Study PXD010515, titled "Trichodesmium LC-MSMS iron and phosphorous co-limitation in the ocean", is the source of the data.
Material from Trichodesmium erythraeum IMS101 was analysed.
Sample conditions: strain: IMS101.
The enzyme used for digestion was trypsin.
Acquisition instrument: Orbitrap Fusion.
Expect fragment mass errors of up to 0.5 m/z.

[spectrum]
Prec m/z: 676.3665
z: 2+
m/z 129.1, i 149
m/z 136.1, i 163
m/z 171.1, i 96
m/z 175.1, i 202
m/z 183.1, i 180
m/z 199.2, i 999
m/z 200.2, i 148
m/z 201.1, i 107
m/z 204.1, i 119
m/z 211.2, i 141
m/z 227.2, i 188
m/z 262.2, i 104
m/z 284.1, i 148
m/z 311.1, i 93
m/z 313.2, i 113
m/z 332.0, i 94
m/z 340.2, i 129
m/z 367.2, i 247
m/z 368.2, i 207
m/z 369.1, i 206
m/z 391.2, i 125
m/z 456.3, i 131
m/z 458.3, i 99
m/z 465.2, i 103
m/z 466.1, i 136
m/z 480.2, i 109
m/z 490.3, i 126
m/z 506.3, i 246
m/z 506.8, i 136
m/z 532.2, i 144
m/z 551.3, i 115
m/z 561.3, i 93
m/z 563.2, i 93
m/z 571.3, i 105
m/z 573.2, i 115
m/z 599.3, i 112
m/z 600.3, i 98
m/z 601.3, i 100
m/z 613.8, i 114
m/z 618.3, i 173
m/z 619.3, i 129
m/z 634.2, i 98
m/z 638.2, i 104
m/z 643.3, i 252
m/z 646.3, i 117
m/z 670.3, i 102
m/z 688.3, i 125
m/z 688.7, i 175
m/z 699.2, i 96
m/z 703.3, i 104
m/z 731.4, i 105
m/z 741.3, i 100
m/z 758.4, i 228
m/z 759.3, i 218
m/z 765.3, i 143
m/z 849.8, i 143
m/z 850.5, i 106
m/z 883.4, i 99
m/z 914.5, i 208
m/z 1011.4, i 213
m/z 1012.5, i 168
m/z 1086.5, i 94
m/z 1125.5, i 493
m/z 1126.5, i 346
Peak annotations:
* 129.1 = y1-H2O
* 136.1 = imm Y
* 199.2 = a2
* 204.1 = y2
* 227.2 = b2
* 284.1 = b3
* 313.2 = a4
* 367.2 = y3
* 480.2 = y4
* 506.3 = y9++
* 563.2 = y11++
* 643.3 = y5
* 741.3 = y6-NH3
* 758.4 = y6
* 914.5 = y8
* 1011.4 = y9
* 1012.5 = y9 iso1
* 1125.5 = y11
* 1126.5 = y11 iso1
Peptide matches:
1. IIGGPGVDYLYGK: 99%
Mods: none
Error: +0.1 ppm
Matched intensity: 45%
Backbone bonds with an ion: 9 of 12
Source protein: Na-Ca exchanger/integrin-beta4 (Tery_4754, Q10VL5)